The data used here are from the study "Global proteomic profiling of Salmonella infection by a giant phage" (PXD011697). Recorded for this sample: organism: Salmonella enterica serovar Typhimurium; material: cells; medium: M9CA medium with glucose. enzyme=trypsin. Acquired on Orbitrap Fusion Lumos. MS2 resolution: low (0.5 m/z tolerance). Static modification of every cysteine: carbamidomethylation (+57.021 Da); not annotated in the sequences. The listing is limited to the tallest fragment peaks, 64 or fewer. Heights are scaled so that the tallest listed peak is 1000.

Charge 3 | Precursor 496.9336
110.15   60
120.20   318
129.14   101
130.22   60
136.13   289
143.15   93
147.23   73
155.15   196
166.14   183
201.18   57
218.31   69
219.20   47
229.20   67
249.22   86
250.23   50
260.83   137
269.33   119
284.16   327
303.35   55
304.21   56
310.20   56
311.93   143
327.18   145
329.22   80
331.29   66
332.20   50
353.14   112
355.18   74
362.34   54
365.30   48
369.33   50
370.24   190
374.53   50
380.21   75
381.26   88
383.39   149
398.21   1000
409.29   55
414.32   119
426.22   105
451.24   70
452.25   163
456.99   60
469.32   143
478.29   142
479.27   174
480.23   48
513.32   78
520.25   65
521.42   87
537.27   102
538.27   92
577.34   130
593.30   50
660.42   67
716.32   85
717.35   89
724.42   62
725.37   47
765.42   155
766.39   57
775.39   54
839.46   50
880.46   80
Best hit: KVHGDIDFVM(ox)LAK
Assignment confidence: 99%
Elemental formula: C67H109N17O19S
Calculated monoisotopic mass: 1487.7806 Da
Mass error: -1.1 ppm
Bond coverage: 9 of 12
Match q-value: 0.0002
Neutral mass: 1487.779 Da
Fragment ions:
F immonium 120.20
y3 2+ 166.14
b7 765.42
b7 2+ 383.39
y4 478.29
y5 577.34
b5 2+ 269.33
b5 537.27
y1-H2O 129.14
y1 147.23
y2 218.31
y3 331.29
b5-NH3 520.25
y6 724.42
b8 2+ 456.99
H immonium 110.15
b7 isotope 766.39
y2-NH3 201.18
y7 839.46
b3 365.30